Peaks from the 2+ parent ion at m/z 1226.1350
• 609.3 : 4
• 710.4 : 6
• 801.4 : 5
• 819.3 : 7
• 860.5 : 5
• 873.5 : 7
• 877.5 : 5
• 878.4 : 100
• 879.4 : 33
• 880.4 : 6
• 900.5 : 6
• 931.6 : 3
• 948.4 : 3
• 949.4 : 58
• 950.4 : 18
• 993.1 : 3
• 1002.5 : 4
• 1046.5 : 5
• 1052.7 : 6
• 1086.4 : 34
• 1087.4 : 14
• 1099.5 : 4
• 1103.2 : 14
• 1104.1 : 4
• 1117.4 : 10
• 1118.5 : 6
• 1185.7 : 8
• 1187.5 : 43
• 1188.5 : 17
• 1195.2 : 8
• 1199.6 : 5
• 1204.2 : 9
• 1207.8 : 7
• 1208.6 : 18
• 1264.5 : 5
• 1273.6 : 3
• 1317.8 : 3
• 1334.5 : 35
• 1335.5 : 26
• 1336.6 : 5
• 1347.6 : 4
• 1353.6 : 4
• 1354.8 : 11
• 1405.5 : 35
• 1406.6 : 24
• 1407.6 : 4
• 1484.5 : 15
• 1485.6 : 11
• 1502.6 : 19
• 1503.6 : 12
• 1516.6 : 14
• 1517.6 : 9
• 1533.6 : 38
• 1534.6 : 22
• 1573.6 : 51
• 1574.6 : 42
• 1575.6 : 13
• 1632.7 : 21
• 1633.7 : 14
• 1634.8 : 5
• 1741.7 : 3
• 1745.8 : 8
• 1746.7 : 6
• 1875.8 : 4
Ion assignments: 609.3 y5, 710.4 y6, 801.4 b7-H2O, 819.3 b7, 873.5 y16^2, 878.4 y8, 879.4 y8 iso1, 949.4 y9, 950.4 y9 iso1, 1046.5 b9, 1086.4 y10, 1087.4 y10 iso1, 1099.5 b10-H2O, 1103.2 y20^2, 1117.4 b10, 1118.5 b10 iso1, 1187.5 y11, 1188.5 y11 iso1, 1264.5 b11, 1334.5 y12, 1335.5 y12 iso1, 1347.6 b12-H2O, 1405.5 y13, 1406.6 y13 iso1, 1484.5 b13-H2O, 1502.6 b13, 1503.6 b13 iso1, 1516.6 y14-NH3, 1517.6 y14-NH3 iso1, 1533.6 y14, 1534.6 y14 iso1, 1573.6 b14, 1574.6 b14 iso1, 1632.7 y15, 1633.7 y15 iso1, 1741.7 b16, 1745.8 y16, 1746.7 y16 iso1
Putative peptide: VFTTQELVQAFTHAPATLEADR[+6.0201] (prob. 0.99)
Elemental formula: C103[13C]6H169N29O35 | Matched intensity: 83% | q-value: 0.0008 | Protein match: Activator of 90 kDa heat shock protein ATPase homolog 1 (AHSA1, O95433) | Protein positions: 225-246 | Species: Homo sapiens | Measured neutral mass: 2450.255 Da | Stretches of unproven order: V1-F2, T3-E6, P15-A16, L18-R22

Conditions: The sample was taken from Homo sapiens. Conditions of this sample: strain: 293T; material: cell lysate; extract: streptavidin affinity purification. Digest: trypsin. Spectrometer: LTQ Orbitrap Velos. The fragment scans are low resolution (about ±0.5 m/z).